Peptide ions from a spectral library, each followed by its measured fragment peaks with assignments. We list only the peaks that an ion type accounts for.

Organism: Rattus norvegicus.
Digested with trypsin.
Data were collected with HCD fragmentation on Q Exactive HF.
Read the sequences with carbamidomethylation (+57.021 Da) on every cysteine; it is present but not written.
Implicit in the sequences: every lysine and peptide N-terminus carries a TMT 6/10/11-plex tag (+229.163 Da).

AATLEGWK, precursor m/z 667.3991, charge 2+
230.171 100 whole tag
273.214 9 a1
301.209 22 b1
372.245 15 b2
376.275 40 y1
473.296 11 b3
586.373 9 b4
619.376 21 y3
715.423 15 b5
748.424 11 y4
962.549 8 y6
1033.600 10 y7
Reliability: 99%